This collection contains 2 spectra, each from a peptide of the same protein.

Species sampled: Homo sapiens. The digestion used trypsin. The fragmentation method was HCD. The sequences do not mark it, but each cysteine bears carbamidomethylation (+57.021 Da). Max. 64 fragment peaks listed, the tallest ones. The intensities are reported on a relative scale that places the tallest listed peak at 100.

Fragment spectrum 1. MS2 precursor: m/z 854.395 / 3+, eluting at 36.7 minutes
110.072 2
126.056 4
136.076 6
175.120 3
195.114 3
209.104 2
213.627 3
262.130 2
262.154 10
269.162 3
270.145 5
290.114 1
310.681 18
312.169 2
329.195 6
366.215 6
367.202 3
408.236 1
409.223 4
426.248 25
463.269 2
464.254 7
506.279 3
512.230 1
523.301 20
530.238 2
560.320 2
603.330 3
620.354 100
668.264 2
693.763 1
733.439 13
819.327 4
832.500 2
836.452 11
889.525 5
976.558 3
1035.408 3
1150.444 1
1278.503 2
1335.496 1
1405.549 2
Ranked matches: {"HAASYSSDSEN(deam)QGSYSGVIPPPPGR": "90%", "HAASYSSDSENQ(deam)GSYSGVIPPPPGR": "10%"}
These differ only in where the modification sits.
Annotated peaks (first sequence):
- 110.072: immonium H
- 136.076: immonium Y
- 175.120: y1
- 195.114: internal PP
- 209.104: b2
- 213.627: y4++
- 262.130: b3-H2O
- 262.154: y5++
- 310.681: y6++
- 312.169: y3-NH3
- 329.195: y3
- 408.236: y4-H2O
- 409.223: y4-NH3
- 426.248: y4
- 506.279: y5-NH3
- 512.230: b5-H2O
- 523.301: y5
- 530.238: b5
- 603.330: y6-NH3
- 620.354: y6
- 668.264: b13++
- 733.439: y7
- 819.327: b8
- 832.500: y8
- 889.525: y9
- 976.558: y10
- 1035.408: b10
- 1150.444: b11
- 1278.503: b12

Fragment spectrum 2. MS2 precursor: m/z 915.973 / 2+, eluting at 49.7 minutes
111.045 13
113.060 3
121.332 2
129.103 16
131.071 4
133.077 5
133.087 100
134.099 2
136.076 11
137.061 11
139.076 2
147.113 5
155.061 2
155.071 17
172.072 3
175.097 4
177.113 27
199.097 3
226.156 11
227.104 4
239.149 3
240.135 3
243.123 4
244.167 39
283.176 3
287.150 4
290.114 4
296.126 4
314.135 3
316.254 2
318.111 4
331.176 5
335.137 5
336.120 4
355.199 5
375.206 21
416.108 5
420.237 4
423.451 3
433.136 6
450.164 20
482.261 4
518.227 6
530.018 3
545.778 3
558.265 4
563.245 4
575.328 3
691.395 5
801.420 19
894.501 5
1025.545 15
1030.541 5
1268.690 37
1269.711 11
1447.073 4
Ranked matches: {"NGYDLPEKLPESLMPK": "99%"}
Annotated peaks:
- 129.103: y1-H2O
- 136.076: immonium Y
- 147.113: y1
- 172.072: b2
- 226.156: y2-H2O
- 244.167: y2
- 296.126: internal PES-H2O
- 314.135: internal PES
- 318.111: b3-NH3
- 335.137: b3
- 336.120: internal GYD
- 355.199: internal PEK
- 375.206: y3
- 433.136: b4-NH3
- 450.164: b4
- 558.265: internal PESLM
- 563.245: b5
- 575.328: y5
- 691.395: y12++
- 801.420: y7
- 1268.690: y11

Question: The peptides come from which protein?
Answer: RalBP1-associated Eps domain-containing protein 1 (REPS1, Q96D71).

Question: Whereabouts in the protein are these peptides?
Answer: HAASYSSDSENQGSYSGVIPPPPGR (112-136), NGYDLPEKLPESLMPK (355-370).

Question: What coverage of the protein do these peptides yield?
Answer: 5% (41 of 796 residues).